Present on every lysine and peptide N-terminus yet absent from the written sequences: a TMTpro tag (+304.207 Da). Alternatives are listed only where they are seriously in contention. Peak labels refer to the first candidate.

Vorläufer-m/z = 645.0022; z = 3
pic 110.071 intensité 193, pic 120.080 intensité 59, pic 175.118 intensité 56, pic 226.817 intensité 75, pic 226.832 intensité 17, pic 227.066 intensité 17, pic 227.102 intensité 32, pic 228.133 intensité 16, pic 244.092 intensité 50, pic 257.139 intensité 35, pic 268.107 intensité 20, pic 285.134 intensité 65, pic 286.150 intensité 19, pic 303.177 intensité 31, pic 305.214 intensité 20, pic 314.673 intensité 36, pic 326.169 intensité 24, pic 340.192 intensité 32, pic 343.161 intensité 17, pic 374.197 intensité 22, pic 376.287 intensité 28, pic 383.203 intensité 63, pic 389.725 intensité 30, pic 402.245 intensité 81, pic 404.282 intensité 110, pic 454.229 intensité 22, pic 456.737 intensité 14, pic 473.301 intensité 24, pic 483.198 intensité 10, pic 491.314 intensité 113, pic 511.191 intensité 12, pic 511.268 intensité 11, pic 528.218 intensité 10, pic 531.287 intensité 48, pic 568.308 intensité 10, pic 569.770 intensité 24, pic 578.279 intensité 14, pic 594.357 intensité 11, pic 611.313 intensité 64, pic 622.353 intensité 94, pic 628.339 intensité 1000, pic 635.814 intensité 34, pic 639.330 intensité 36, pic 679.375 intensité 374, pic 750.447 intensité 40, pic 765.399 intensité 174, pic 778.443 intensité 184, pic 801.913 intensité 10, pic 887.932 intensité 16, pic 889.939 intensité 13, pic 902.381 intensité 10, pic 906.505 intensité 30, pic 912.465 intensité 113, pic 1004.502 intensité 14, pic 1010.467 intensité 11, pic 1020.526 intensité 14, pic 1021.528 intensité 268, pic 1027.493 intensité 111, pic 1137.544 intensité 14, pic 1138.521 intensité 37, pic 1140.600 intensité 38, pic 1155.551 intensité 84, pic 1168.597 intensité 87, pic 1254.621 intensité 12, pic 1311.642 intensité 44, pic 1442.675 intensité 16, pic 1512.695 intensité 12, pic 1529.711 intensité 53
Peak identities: 175.118 = y1, 303.177 = y2, 402.245 = y3, 531.287 = y4, 628.339 = y5, 314.673 = y5++, 765.399 = y6, 383.203 = y6++, 912.465 = y7, 456.737 = y7++, 1027.493 = y8, 1155.551 = y9, 578.279 = y9++, 1254.621 = y10, 1311.642 = y11, 1442.675 = y12, 1529.711 = y13, 404.282 = b1, 491.314 = b2, 622.353 = b3, 679.375 = b4, 778.443 = b5, 906.505 = b6, 1021.528 = b7, 1168.597 = b8, 286.150 = y2-NH3, 257.139 = y4-H2O++, 611.313 = y5-NH3, 374.197 = y6-H2O++, 1010.467 = y8-NH3, 1137.544 = y9-H2O, 1138.521 = y9-NH3, 569.770 = y9-NH3++, 1512.695 = y13-NH3, 473.301 = b2-H2O, 1004.502 = b7-NH3, 376.287 = a1, 594.357 = a3, 750.447 = a5, 1140.600 = a8, 639.330 = precursor-NH3+++, 227.102 = int PE, 228.133 = int VQ, 244.092 = int QD, 285.134 = int FH, 326.169 = int PEV, 343.161 = int VQD, 454.229 = int PEVQ, 528.218 = int QDFH, 110.071 = imm(H), 120.080 = imm(F), 305.214 = cleaved tag
Ranked matches:
* VSMGVQDFHPEVQR (confidence 99%)
Chemical formula: C78[13C]7H134N22[15N]2O25S
Theoretical neutral mass: 1931.9848 Da
Precursor error: -0.0 ppm
Share of listed intensity explained: 93%
Bond coverage: 13 of 13
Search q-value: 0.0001
Protein: Coproporphyrinogen-III oxidase (hemN, Q6MHT5)
Organism: Bdellovibrio bacteriovorus

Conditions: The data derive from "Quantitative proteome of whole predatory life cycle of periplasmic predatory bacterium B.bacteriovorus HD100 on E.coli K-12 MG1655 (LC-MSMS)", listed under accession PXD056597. Species of origin: Bdellovibrio bacteriovorus HD100. The sample: strain: HD100 and K-12 MG1655; material: cell pellet; genotype: wild type; medium: Ca/HEPES buffer. The peptides result from digestion with trypsin. What were the spectra measured on? Orbitrap Fusion Lumos.